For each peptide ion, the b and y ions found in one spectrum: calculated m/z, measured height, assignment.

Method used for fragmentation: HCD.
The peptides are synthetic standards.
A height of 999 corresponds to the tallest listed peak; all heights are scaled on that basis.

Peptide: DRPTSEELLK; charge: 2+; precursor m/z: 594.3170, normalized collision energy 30
mz:147.113 int:490 [y1];
mz:260.197 int:300 [y2];
mz:272.135 int:140 [b2];
mz:373.281 int:110 [y3];
mz:408.180 int:130 [b7++];
mz:458.753 int:60 [y8++];
mz:464.722 int:70 [b8++];
mz:502.324 int:60 [y4];
mz:521.264 int:40 [b9++];
mz:536.803 int:999 [y9++];
mz:686.310 int:120 [b6];
mz:815.353 int:480 [b7];
mz:916.499 int:180 [y8];
mz:928.437 int:699 [b8];
mz:1041.521 int:539 [b9]

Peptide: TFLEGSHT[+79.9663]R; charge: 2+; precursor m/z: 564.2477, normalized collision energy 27
mz:175.119 int:90 [y1];
mz:249.123 int:999 [b2];
mz:319.126 int:20 [y5++];
mz:362.207 int:250 [b3];
mz:383.648 int:30 [y6++];
mz:440.190 int:539 [y7++];
mz:491.250 int:100 [b4];
mz:513.724 int:150 [y8++];
mz:580.224 int:60 [y4];
mz:637.245 int:490 [y5];
mz:766.288 int:390 [y6];
mz:772.362 int:40 [b7];
mz:879.372 int:789 [y7]

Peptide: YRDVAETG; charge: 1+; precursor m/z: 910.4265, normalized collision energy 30
mz:320.172 int:489 [b2];
mz:435.199 int:770 [b3];
mz:534.267 int:270 [b4];
mz:605.304 int:198 [b5];
mz:734.347 int:999 [b6];
mz:835.394 int:343 [b7]

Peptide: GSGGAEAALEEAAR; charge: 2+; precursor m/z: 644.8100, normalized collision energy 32
mz:145.061 int:50 [b2];
mz:175.119 int:100 [y1];
mz:202.082 int:50 [b3];
mz:246.156 int:60 [y2];
mz:259.104 int:100 [b4];
mz:317.193 int:130 [y3];
mz:330.141 int:120 [b5];
mz:446.236 int:220 [y4];
mz:459.183 int:40 [b6];
mz:530.221 int:60 [b7];
mz:575.278 int:420 [y5];
mz:601.258 int:40 [b8];
mz:688.362 int:649 [y6];
mz:714.342 int:20 [b9];
mz:759.400 int:949 [y7];
mz:830.437 int:999 [y8];
mz:959.479 int:689 [y9];
mz:1030.516 int:170 [y10];
mz:1087.538 int:90 [y11];
mz:1144.559 int:80 [y12]

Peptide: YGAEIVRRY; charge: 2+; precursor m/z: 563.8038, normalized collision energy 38
mz:182.081 int:20 [y1];
mz:221.092 int:230 [b2];
mz:292.129 int:80 [b3];
mz:338.182 int:40 [y2];
mz:353.722 int:80 [y5++];
mz:421.172 int:60 [b4];
mz:453.761 int:20 [y7++];
mz:473.267 int:40 [b8++];
mz:482.272 int:999 [y8++];
mz:706.436 int:10 [y5];
mz:789.425 int:20 [b7];
mz:963.537 int:30 [y8]

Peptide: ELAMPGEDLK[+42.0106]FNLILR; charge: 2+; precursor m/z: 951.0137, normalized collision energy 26
mz:175.119 int:20 [y1];
mz:243.134 int:80 [b2];
mz:288.203 int:30 [y2];
mz:314.171 int:370 [b3];
mz:401.287 int:20 [y3];
mz:445.212 int:40 [b4];
mz:514.371 int:20 [y4];
mz:628.414 int:40 [y5];
mz:728.912 int:999 [y12++];
mz:775.482 int:80 [y6];
mz:794.432 int:230 [y13++];
mz:945.588 int:60 [y7];
mz:1058.672 int:50 [y8];
mz:1173.699 int:70 [y9];
mz:1302.742 int:20 [y10];
mz:1359.763 int:60 [y11];
mz:1456.816 int:709 [y12];
mz:1587.856 int:30 [y13];
mz:1658.893 int:10 [y14]

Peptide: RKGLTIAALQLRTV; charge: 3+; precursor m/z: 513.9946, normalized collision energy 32
mz:118.086 int:40 [y1];
mz:219.134 int:40 [y2];
mz:278.682 int:30 [b5++];
mz:285.203 int:10 [b2];
mz:308.692 int:40 [y5++];
mz:335.224 int:70 [b6++];
mz:342.225 int:10 [b3];
mz:365.235 int:100 [y6++];
mz:370.742 int:120 [b7++];
mz:375.235 int:170 [y3];
mz:406.261 int:140 [b8++];
mz:436.272 int:20 [y8++];
mz:455.309 int:90 [b4];
mz:462.803 int:50 [b9++];
mz:488.319 int:599 [y4];
mz:526.832 int:30 [b10++];
mz:556.357 int:180 [b5];
mz:583.374 int:50 [b11++];
mz:616.378 int:999 [y5];
mz:628.390 int:70 [y12++];
mz:661.425 int:50 [b12++];
mz:669.441 int:160 [b6];
mz:711.949 int:10 [b13++];
mz:729.462 int:539 [y6];
mz:740.478 int:190 [b7];
mz:800.499 int:529 [y7];
mz:811.515 int:310 [b8];
mz:871.536 int:400 [y8];
mz:924.599 int:60 [b9];
mz:984.620 int:30 [y9]

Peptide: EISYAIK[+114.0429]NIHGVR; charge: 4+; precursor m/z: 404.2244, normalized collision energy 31
mz:175.119 int:170 [y1];
mz:234.638 int:110 [y4++];
mz:274.187 int:40 [y2];
mz:291.180 int:20 [y5++];
mz:330.166 int:20 [b3];
mz:331.209 int:529 [y3];
mz:348.201 int:100 [y6++];
mz:350.877 int:100 [y8+++];
mz:374.556 int:110 [y9+++];
mz:428.911 int:70 [y10+++];
mz:468.268 int:559 [y4];
mz:469.270 int:999 [y7++];
mz:525.812 int:470 [y8++];
mz:561.331 int:649 [y9++];
mz:581.352 int:200 [y5];
mz:642.862 int:40 [y10++];
mz:686.378 int:20 [y11++];
mz:695.395 int:470 [y6];
mz:937.533 int:180 [y7]

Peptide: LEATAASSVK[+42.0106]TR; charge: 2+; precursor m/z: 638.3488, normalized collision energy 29
mz:175.119 int:50 [y1];
mz:243.134 int:739 [b2];
mz:276.167 int:80 [y2];
mz:314.171 int:270 [b3];
mz:415.219 int:120 [b4];
mz:431.243 int:50 [y8++];
mz:446.272 int:130 [y3];
mz:481.767 int:30 [y9++];
mz:486.256 int:70 [b5];
mz:517.285 int:30 [y10++];
mz:545.341 int:130 [y4];
mz:557.293 int:40 [b6];
mz:581.807 int:10 [y11++];
mz:632.373 int:310 [y5];
mz:719.405 int:849 [y6];
mz:790.442 int:999 [y7];
mz:861.479 int:649 [y8];
mz:962.527 int:500 [y9];
mz:1033.564 int:659 [y10];
mz:1162.606 int:40 [y11]